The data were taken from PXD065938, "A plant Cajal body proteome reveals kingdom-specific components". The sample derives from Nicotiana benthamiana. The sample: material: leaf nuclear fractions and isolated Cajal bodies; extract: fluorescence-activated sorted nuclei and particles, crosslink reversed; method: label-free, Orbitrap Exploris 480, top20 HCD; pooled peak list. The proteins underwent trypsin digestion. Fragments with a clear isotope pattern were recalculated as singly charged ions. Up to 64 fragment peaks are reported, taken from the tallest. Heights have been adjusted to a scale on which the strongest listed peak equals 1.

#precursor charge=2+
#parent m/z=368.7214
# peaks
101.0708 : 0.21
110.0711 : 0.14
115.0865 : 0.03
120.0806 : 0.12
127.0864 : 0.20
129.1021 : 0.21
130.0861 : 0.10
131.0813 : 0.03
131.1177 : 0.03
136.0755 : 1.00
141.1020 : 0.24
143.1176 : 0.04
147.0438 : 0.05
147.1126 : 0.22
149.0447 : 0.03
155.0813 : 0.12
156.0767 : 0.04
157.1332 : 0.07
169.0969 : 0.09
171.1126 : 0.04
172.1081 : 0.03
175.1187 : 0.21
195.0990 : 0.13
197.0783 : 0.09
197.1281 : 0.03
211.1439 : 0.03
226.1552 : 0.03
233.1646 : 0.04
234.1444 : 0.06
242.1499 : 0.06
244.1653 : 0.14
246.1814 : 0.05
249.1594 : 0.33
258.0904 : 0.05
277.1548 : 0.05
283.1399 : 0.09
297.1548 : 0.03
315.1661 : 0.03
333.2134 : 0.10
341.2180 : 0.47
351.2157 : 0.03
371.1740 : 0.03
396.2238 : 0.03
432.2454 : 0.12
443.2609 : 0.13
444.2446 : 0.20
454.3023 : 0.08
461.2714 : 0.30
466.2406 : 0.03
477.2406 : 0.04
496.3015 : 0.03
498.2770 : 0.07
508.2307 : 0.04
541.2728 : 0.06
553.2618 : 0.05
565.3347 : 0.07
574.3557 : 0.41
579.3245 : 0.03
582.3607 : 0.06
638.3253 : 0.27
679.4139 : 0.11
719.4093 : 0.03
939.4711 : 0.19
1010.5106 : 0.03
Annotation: y1+ +K at 147.11 | y2+ +P at 244.17 | y3+ +P at 341.22 | y4+ +L at 454.30 | y5+ +Q at 582.36 | y6+ +P at 679.41 | b2+ +GP at 155.08 | b3+ +Q at 283.14 | b4+ +L at 396.22 | y1-H2O+ at 129.10 | y1-NH3+ at 130.09 | y2-H2O+ at 226.16 | y5-NH3+ at 565.33 | a2+ at 127.09 | Imm-Q at 101.07
Top candidate: GPQLPPK (0.95)
Mass error: +0.4 ppm; Explained intensity: 29%; Cleavages seen: 6 of 6; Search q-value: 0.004; Neutral mass: 735.428 Da